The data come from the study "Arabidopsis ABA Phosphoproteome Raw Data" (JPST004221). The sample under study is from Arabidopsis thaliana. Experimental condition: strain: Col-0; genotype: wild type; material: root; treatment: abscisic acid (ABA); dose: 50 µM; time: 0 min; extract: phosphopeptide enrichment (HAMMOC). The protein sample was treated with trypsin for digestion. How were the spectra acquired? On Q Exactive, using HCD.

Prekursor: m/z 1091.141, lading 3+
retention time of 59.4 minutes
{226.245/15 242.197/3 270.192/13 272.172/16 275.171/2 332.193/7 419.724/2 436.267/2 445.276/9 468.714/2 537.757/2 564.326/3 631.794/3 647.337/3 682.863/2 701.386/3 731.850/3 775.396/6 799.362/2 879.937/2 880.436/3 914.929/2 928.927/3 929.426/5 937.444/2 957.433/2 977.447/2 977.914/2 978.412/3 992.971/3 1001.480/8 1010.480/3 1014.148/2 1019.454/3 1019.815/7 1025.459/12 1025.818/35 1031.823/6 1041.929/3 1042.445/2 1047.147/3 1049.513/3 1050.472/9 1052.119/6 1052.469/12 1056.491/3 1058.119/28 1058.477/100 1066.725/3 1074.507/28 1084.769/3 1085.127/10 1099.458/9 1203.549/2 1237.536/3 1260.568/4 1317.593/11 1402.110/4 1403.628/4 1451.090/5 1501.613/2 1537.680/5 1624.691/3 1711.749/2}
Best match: RLPS[+79.9663]QHHLSGS[+79.9663]LSSSGYGGEPSDQSDIGGAK
Estimated confidence: 80%
Runners-up: RLPS[+79.9663]QHHLS[+79.9663]GSLSSSGYGGEPSDQSDIGGAK, 10%; RLPS[+79.9663]QHHLSGSLS[+79.9663]SSGYGGEPSDQSDIGGAK, 5%
The site of the modification is ambiguous.
Peak labels, assuming the first:
1058.477 precursor-98^3+
1074.507 y11
270.192 b2
1317.593 y14
1085.127 precursor-18^3+
1050.472 b20-98^2+
445.276 y5
1099.458 b20^2+
332.193 y4
775.396 y8
1537.680 y16
929.426 b17-98^2+ isotope
1260.568 y13
731.850 b13-98^2+
978.412 b17^2+ isotope
928.927 b17-98^2+
242.197 a2
1049.513 b8
1019.454 y22-98^2+
701.386 b6-98
564.326 b5-98
631.794 b11-98^2+
647.337 y7
1056.491 y11-18
1501.613 y29^2+
537.757 y11^2+
468.714 b7^2+
436.267 b4-98
799.362 b6
977.914 b17^2+
977.447 y10
957.433 b18-98^2+
1711.749 y18
1203.549 y12
419.724 b7-98^2+
275.171 y3